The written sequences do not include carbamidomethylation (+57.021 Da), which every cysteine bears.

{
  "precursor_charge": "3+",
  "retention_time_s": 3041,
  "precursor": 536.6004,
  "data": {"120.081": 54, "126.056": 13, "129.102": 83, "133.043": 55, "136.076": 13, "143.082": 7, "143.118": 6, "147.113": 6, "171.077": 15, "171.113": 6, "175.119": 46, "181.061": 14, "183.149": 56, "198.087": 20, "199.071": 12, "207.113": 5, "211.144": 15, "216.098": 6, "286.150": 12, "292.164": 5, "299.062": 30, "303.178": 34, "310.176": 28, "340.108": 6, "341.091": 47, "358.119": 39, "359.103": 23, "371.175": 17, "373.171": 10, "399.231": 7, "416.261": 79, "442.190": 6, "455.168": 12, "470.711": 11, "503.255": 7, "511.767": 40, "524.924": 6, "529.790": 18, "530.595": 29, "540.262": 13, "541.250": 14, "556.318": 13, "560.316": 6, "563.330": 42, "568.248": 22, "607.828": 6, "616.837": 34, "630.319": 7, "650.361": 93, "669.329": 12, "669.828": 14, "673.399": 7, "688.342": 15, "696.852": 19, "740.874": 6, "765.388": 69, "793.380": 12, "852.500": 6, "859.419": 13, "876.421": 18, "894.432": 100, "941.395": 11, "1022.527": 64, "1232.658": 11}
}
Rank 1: QSCPIKEDSFLQR
Estimated confidence: confident
Formula: C68H110N20O23S | Monoisotopic mass: 1606.7773 Da | Explained intensity: 70% | Bond coverage: 10 of 12 | Order not shown by the fragments: Q1-S2, P4-I5
Marked peaks:
m/z 175.119: y1
m/z 303.178: y2
m/z 416.261: y3
m/z 563.330: y4
m/z 650.361: y5
m/z 765.388: y6
m/z 894.432: y7
m/z 1022.527: y8
m/z 511.767: y8^2
m/z 1232.658: y10
m/z 616.837: y10^2
m/z 696.852: y11^2
m/z 216.098: b2
m/z 286.150: y2-17
m/z 399.231: y3-17
m/z 876.421: y7-18
m/z 503.255: y8-17^2
m/z 607.828: y10-18^2
m/z 688.342: y11-17^2
m/z 198.087: b2-18
m/z 199.071: b2-17
m/z 358.119: b3-18
m/z 359.103: b3-17
m/z 455.168: b4-18
m/z 941.395: b8-17
m/z 470.711: b8-18^2
m/z 530.595: p-18^3
m/z 183.149: internal PI-28
m/z 211.144: internal PI
m/z 371.175: internal CPI
m/z 373.171: internal KED
m/z 120.081: imm(F)
m/z 133.043: imm(C(cam))

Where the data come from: Species of origin: Homo sapiens. Fragmentation was carried out by HCD.